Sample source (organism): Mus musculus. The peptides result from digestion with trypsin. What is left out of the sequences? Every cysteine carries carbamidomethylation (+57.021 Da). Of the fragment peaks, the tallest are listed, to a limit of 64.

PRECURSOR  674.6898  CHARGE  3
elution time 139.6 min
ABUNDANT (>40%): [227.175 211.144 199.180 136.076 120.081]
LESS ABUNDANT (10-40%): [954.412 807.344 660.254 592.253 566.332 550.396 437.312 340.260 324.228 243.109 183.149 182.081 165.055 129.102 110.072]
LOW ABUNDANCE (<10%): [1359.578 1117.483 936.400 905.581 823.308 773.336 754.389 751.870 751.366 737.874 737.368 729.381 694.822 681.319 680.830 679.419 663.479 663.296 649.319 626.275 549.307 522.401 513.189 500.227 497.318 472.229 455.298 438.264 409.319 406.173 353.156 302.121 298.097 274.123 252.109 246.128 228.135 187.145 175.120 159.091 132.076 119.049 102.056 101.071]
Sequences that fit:
* ILLPLINQYFTNHCLY 99%
Monoisotopic mass: 2021.0445 Da; Error: +1.5 ppm; Backbone bonds with an ion: 10 of 15; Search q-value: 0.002; Protein: Ryanodine receptor 1 (Ryr1, E9PZQ0); Species: Mus musculus; Order not fixed by the main ion series: N7-Q8, T11-N12, H13-L15
Annotation:
b2	227.18
immonium Y	136.08
a2	199.18
immonium F	120.08
LP internal	211.14
y1	182.08
LP-CO internal	183.15
LLP internal	324.23
b5	550.40
immonium H	110.07
y7	954.41
b4	437.31
y6	807.34
PLINQ internal	566.33
b3	340.26
NQ internal	243.11
y4	592.25
y8	1117.48
immonium Q	101.07
HC internal	298.10
TNHC internal	513.19
y7-H2O	936.40
a4	409.32
a5	522.40
TNH internal	353.16
CL-CO internal	246.13
IN internal	228.14
CL internal	274.12
b6	663.48
y10	1359.58
NH internal	252.11
NQY internal	406.17
b8	905.58
FTNH internal	500.23